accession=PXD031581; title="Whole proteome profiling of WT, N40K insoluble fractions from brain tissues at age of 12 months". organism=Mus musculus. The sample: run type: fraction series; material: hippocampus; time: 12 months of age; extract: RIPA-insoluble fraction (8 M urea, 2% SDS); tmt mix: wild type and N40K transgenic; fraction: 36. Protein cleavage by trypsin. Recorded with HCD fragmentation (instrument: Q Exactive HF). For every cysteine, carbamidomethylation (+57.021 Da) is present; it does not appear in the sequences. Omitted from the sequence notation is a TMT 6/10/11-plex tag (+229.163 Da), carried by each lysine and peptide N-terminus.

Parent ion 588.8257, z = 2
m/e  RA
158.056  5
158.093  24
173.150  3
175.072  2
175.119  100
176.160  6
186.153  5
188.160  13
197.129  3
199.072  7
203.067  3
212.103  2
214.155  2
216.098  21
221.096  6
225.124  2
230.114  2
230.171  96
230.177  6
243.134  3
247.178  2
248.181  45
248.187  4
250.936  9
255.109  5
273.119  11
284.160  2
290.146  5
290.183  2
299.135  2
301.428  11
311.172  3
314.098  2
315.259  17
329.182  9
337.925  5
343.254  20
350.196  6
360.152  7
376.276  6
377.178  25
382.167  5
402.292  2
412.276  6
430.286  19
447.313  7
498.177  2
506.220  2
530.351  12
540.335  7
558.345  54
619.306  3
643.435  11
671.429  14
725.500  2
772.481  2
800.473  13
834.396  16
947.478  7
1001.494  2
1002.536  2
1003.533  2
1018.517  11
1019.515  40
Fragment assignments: 158.093 y1-17 | 175.072 internal-SD-28 | 175.119 y1 | 203.067 internal-SD | 216.098 internal-SQ | 225.124 internal-IE-18 | 230.171 tag ion | 243.134 internal-IE | 273.119 y2-17 | 290.146 y2 | 311.172 internal-SQI-18 | 315.259 a1 | 329.182 internal-SQI | 343.254 b1 | 360.152 y3-17 | 377.178 y3 | 402.292 a2 | 412.276 b2-18 | 430.286 b2 | 506.220 y4 | 530.351 a3 | 540.335 b3-18 | 558.345 b3 | 619.306 y5 | 643.435 a4 | 671.429 b4 | 772.481 a5 | 800.473 b5 | 834.396 y7 | 1002.536 b7 | 1003.533 b7 13C
Leading candidate: LSQIESDR (99%)
PTMs: only the fixed ones
Elemental formula: C46[13C]4H86N13[15N]O18
Mass error: +1.6 ppm
Share of listed intensity explained: 68%
Bonds covered: 7 of 7
Neutral mass: 1175.637 Da